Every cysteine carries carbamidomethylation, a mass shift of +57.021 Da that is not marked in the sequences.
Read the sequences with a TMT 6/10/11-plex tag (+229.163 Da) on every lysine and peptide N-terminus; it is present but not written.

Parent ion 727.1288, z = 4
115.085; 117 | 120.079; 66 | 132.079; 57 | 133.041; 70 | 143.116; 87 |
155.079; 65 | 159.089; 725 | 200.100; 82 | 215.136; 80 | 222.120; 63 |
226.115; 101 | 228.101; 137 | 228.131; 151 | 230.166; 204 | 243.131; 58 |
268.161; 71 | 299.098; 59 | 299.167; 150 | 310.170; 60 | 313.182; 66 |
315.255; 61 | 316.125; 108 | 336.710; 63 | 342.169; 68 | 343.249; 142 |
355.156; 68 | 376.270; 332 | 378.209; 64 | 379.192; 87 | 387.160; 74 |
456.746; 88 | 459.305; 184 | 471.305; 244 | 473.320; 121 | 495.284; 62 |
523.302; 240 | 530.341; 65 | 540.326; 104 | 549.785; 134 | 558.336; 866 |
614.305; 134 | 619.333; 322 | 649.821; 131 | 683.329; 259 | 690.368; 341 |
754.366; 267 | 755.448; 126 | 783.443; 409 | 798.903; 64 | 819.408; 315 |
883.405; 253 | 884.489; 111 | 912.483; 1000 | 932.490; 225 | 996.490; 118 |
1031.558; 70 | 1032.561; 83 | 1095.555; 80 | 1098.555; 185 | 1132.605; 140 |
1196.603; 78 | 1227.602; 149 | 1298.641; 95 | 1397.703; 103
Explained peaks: y1+ +K = 376.27 | y2+ +M[Oxidation] = 523.30 | y3+ +C = 683.33 | y3++ = 342.17 | y4+ +A = 754.37 | y5+ +E = 883.41 | y6+ +L = 996.49 | y7+ +V = 1095.56 | y8+ +T = 1196.60 | b1+ +I = 343.25 | b2+ +Q = 471.31 | b3+ +S = 558.34 | b5+ +PQ = 783.44 | b6+ +E = 912.48 | b7+ +W = 1098.56 | b8+ +E = 1227.60 | b9+ +A = 1298.64 | b10+ +V = 1397.70 | y2-CH4SO+ = 459.31 | y3-CH4SO+ = 619.33 | y3-CH4SO++ = 310.17 | y4-CH4SO+ = 690.37 | y5-CH4SO+ = 819.41 | y6-CH4SO+ = 932.49 | y7-CH4SO+ = 1031.56 | y8-CH4SO+ = 1132.61 | b3-H2O+ = 540.33 | a1+ = 315.26 | a3+ = 530.34 | a5+ = 755.45 | a6+ = 884.49 | int QA = 200.10 | int LT = 215.14 | int PQ = 226.12 | int VQ = 228.13 | int LE = 243.13 | int AVQ = 299.17 | int QAL = 313.18 | int EW = 316.13 | int PQE = 355.16 | int WEA = 387.16 | Imm-C(cam) = 133.04 | Imm-W = 159.09 | whole tag = 230.17 | y7-CH4SO+ isotope = 1032.56
Best hit: IQSPQEWEAVQALTVLEACM[Oxidation]K, almost certain, 99%
Intensity explained: 84% | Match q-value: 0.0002 | Protein: ADP-ribosylation factor-binding protein GGA3 (Gga3, Q8BMI3) | Residues: 54-74 | Neutral mass: 2904.486 Da | Residues whose order the peaks leave open: P4-Q5, Q11-L13

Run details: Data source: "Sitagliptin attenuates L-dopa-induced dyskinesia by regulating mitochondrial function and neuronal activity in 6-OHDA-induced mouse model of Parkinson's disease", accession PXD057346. In terms of species, the sample is from Mus musculus. The study tests whether sitagliptin, an antidiabetic drug, reduces L-dopa-induced dyskinesia in a mouse model of Parkinson's disease made by unilateral 6-OHDA lesion. Lesioned mice received L-dopa with vehicle or with sitagliptin for 11 days, and striatal proteomes were compared by TMT 11-plex labelling with high-pH fractionation. Experimental condition: run type: fraction series; material: striatum; mixed conditions: vehicle + L-dopa and sitagliptin + L-dopa; fraction: fraction 05. The protease used was trypsin. Acquisition details: instrument Orbitrap Exploris 240, fragmentation HCD.